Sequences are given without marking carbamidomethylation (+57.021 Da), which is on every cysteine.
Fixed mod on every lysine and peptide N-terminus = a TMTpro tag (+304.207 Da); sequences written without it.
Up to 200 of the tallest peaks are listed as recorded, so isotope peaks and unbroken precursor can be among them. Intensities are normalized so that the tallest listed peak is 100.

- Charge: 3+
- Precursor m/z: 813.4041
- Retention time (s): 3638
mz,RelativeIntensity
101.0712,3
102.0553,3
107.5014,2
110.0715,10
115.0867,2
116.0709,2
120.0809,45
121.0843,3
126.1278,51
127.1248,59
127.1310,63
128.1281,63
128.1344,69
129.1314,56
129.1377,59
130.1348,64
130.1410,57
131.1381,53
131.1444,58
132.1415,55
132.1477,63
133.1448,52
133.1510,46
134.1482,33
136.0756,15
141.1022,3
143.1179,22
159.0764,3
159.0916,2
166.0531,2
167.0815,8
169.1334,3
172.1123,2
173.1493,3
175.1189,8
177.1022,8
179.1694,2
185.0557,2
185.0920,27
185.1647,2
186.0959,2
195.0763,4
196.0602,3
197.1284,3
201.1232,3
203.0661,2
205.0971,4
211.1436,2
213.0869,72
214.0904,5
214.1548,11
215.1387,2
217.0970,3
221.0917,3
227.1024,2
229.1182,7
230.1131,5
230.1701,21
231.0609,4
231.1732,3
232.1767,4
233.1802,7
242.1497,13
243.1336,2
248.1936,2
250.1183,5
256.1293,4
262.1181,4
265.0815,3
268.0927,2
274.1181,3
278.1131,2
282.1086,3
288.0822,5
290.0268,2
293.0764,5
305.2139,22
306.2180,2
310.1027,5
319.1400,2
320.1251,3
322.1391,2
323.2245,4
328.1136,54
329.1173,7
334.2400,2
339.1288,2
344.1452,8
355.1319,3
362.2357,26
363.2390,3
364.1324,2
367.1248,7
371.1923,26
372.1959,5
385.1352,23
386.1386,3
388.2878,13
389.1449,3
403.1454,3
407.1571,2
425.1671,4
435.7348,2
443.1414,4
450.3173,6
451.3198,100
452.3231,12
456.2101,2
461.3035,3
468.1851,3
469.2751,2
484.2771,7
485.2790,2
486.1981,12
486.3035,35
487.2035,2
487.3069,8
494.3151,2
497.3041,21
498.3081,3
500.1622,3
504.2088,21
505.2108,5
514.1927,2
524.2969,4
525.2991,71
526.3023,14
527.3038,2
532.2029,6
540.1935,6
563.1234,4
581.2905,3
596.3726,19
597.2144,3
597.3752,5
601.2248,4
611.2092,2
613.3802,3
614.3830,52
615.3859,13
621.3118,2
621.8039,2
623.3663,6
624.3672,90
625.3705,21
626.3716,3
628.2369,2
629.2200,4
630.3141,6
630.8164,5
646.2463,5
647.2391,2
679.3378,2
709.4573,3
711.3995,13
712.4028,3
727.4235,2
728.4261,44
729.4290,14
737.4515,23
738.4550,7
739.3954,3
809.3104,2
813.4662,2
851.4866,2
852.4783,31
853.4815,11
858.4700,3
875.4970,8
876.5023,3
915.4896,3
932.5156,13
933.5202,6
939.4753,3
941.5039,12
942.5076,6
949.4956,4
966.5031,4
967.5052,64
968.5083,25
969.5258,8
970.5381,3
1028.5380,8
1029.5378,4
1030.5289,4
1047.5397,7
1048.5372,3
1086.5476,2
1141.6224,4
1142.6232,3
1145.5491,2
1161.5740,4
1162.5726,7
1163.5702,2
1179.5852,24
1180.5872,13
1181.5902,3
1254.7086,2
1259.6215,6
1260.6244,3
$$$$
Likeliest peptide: GYVLDDPDPDDGFNYK (almost certain, 99%)
Modifications: only the fixed ones
Calculated monoisotopic mass: 2437.1935 Da
Error: -1.2 ppm
Matched intensity: 81%
Cleavages seen: 14 of 15
From protein: Calumenin (CALU, O43852)
Fragment ions:
451.3198	y_1 +K
614.3830	y_2 +Y
728.4261	y_3 +N
875.4970	y_4 +F
932.5156	y_5 +G
1047.5397	y_6 +D
1162.5726	y_7 +D
1259.6215	y_8 +P
630.3141	y_8^2+
362.2357	b_1 +G
525.2991	b_2 +Y
624.3672	b_3 +V
737.4515	b_4 +L
852.4783	b_5 +D
967.5052	b_6 +D
1179.5852	b_8 +PD
711.3995	y_3-NH3
858.4700	y_4-NH3
915.4896	y_5-NH3
1145.5491	y_7-NH3
621.3118	y_8-H2O^2+
621.8039	y_8-NH3^2+
949.4956	b_6-H2O
1161.5740	b_8-H2O
334.2400	a_1
497.3041	a_2
596.3726	a_3
709.4573	a_4
177.1022	internal GF-CO
185.0920	internal DP-CO
201.1232	internal LD-CO
203.0661	internal DD-CO
205.0971	internal GF
213.0869	internal DP
229.1182	internal LD
231.0609	internal DD
250.1183	internal NY-CO
262.1181	internal FN
278.1131	internal NY
288.0822	internal DDG
319.1400	internal GFN
320.1251	internal DGF
328.1136	internal DDP
344.1452	internal LDD
385.1352	internal PDDG
425.1671	internal DPDP
443.1414	internal DDPD
532.2029	internal PDDGF
540.1935	internal PDPDD
597.2144	internal PDPDDG
646.2463	internal PDDGFN
120.0809	imm F
136.0756	imm Y
305.2139	whole tag
126.1278	reporter
127.1248	reporter
127.1310	reporter
128.1281	reporter
128.1344	reporter
129.1314	reporter
129.1377	reporter
130.1348	reporter
130.1410	reporter
131.1381	reporter
131.1444	reporter
132.1415	reporter
132.1477	reporter
133.1448	reporter
133.1510	reporter
134.1482	reporter
121.0843	imm F 13C
186.0959	internal DP-CO 13C
214.0904	internal DP 13C
306.2180	whole tag 13C
329.1173	internal DDP 13C
363.2390	b_1 13C
386.1386	internal PDDG 13C
452.3231	y_1 13C
498.3081	a_2 13C
526.3023	b_2 13C
527.3038	b_2 13C2
597.3752	a_3 13C
615.3859	y_2 13C
625.3705	b_3 13C
626.3716	b_3 13C2
630.8164	y_8^2+ 13C
712.4028	y_3-NH3 13C
729.4290	y_3 13C
738.4550	b_4 13C
853.4815	b_5 13C
876.5023	y_4 13C
933.5202	y_5 13C
968.5083	b_6 13C
1048.5372	y_6 13C
1163.5702	y_7 13C
1180.5872	b_8 13C
1181.5902	b_8 13C2
1260.6244	y_8 13C

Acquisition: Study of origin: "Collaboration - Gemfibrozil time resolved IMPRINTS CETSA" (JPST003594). Organism: Homo sapiens. Digested with trypsin. Measured on Q Exactive (HCD).